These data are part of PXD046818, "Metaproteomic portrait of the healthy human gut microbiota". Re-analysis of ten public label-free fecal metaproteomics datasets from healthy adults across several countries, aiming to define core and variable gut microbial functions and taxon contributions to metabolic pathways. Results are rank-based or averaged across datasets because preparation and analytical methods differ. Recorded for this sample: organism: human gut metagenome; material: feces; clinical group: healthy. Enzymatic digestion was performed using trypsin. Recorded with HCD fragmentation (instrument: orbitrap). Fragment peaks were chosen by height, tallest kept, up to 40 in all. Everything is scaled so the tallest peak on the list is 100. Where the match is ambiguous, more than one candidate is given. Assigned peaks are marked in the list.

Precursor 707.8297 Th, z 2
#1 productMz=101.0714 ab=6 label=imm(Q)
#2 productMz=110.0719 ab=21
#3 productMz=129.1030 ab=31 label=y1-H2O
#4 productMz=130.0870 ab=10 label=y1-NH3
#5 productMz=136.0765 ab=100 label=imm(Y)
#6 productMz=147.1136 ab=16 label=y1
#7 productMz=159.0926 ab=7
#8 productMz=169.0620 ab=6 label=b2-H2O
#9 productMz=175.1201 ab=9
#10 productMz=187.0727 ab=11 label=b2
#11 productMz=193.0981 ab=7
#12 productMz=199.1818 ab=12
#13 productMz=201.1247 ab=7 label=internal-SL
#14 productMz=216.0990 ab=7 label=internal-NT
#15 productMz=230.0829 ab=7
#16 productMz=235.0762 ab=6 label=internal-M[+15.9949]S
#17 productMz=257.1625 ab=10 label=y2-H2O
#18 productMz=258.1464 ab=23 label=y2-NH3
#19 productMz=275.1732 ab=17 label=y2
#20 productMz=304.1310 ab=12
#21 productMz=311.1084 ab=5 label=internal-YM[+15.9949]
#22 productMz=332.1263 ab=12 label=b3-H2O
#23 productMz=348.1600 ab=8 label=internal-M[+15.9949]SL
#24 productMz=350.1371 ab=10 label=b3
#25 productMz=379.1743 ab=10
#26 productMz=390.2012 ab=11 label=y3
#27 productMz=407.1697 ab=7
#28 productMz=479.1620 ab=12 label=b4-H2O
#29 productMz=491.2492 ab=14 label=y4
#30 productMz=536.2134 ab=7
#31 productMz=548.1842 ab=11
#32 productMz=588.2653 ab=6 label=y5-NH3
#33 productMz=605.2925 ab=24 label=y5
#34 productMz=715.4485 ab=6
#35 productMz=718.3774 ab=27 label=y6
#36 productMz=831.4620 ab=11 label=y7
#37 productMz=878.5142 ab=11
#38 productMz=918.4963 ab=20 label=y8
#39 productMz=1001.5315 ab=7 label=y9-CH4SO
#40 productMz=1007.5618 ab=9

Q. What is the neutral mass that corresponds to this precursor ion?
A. First m/z − 1.00728, then × 2: 1413.645 Da.

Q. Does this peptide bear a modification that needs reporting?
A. Yes, list oxidation on M4.

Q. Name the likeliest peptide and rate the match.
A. {"EGYM[+15.9949]SLLNTDQK": "99%"}

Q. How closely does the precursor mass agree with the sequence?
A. Calculation gives m/z 707.8296, hence an error of +0.2 ppm.